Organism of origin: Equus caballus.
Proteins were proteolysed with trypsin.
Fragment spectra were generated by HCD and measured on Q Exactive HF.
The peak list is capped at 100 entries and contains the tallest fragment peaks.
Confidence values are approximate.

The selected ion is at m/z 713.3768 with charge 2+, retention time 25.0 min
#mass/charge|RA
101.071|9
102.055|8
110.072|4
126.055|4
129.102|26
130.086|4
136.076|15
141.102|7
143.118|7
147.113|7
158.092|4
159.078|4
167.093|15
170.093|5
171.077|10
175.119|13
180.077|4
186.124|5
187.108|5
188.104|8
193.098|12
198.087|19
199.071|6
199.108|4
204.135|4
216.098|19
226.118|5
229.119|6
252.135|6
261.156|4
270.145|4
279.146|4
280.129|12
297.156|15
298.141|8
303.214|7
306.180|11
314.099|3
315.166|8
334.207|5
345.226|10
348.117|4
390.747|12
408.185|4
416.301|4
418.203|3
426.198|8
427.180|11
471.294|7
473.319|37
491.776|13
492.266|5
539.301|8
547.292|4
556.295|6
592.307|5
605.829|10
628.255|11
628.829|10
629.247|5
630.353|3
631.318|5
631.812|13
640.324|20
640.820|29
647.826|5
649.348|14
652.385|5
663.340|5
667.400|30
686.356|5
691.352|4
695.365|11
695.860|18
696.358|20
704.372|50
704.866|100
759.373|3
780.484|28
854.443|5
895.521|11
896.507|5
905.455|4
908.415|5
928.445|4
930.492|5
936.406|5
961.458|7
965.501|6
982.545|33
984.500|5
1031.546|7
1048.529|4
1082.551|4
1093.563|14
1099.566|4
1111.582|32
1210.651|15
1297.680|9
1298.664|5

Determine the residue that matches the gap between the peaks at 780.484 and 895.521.
Here the gap is 115.037, a match for aspartate (D) with its residue mass of 115.027.

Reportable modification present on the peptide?
Yes, record carbamidomethylation on H8.

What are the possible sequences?
QSVESDIH[Carbamidomethyl]GLRK
Confidence: 90%
Also possible: none in contention

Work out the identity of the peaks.
704.87: precursor-NH3++; 704.37: precursor-H2O++; 473.32: y4; 982.55: y8; 1111.58: y9; 667.40: y5; 640.82: b11++ iso1; 780.48: y6; 129.10: y1-H2O; 640.32: b11++; 198.09: b2-H2O; 216.10: b2; 297.16: b3-H2O; 1210.65: y10; 649.35: y11++; 631.81: b11-NH3++; 491.78: y8++; 390.75: y6++; 427.18: b4-NH3; 628.26: b6-H2O; 895.52: y7; 605.83: y10++; 101.07: a1; 1297.68: y11; 188.10: a2; 426.20: b4-H2O; 315.17: b3; 102.06: immonium E; 298.14: b3-NH3; 147.11: y1; 303.21: y2; 556.30: y9++; 229.12: internal-VE; 199.07: b2-NH3; 631.32: b11-H2O++; 629.25: b6-NH3; 936.41: b8-NH3; 187.11: internal-SV; 130.09: y1-NH3; 110.07: immonium H; 547.29: y9-H2O++; 416.30: y3

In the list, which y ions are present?
y1, y2, y3, y4, y5, y6, y7, y8, y9, y10 and y11.

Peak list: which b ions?
b2, b3 and b11.

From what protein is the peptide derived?
Keratin 18 (KRT18, A0A9L0QY80), residues 184 to 195 (shared; other genes: 1).